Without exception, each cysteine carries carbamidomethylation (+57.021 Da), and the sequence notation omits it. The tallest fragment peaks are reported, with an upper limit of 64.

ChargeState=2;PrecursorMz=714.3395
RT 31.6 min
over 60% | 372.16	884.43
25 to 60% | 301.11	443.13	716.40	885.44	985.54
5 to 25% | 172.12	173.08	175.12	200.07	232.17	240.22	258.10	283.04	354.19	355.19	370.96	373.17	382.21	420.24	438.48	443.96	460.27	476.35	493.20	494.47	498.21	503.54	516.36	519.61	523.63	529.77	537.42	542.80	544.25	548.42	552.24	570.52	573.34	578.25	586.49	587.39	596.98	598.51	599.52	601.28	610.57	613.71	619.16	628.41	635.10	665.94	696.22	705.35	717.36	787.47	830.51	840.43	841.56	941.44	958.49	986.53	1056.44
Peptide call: [Carbamyl]-EQAATPAPAQGMGR (0.90)
Modifications: carbamylation on the N-terminus; Elemental formula: C57H94N20O21S; Theoretical neutral mass: 1426.6623 Da; Mass error: +1.5 ppm; Bonds covered: 12 of 13; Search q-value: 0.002; Protein match: Phosphogluconate dehydratase (edd, A0A7Y7UPC5); Observed mass: 1426.664 Da; Stretches of unproven order: G11-M12
Peak annotations:
| m/z | ion |
|---|---|
| 175.12 | y1 +R |
| 232.17 | y2 +G |
| 420.24 | y4 +GM |
| 548.42 | y5 +Q |
| 619.16 | y6 +A |
| 716.40 | y7 +P |
| 787.47 | y8 +A |
| 884.43 | y9 +P |
| 985.54 | y10 +T |
| 493.20 | y10^2 |
| 1056.44 | y11 +A |
| 628.41 | y13^2 +QA |
| 173.08 | b1 +[Carbamyl]-E |
| 301.11 | b2 +Q |
| 372.16 | b3 +A |
| 443.13 | b4 +A |
| 544.25 | b5 +T |
| 601.28 | y6-H2O |
| 283.04 | b2-H2O |
| 354.19 | b3-H2O |
| 355.19 | b3-NH3 |
| 516.36 | a5 |
| 705.35 | prec-H2O^2 |
| 373.17 | b3 13C |
| 443.96 | b4 13C |
| 717.36 | y7 13C |
| 885.44 | y9 13C |
| 986.53 | y10 13C |

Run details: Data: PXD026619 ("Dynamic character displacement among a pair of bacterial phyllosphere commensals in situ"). Organisms in this study: Rhizobium sp. Leaf68 and Sphingomonas sp. Leaf257. The digesting enzyme was trypsin. The mass spectrometer used was Orbitrap Fusion, with HCD as the fragmentation method. Fragments were measured at unit resolution, so match them within 0.5 m/z.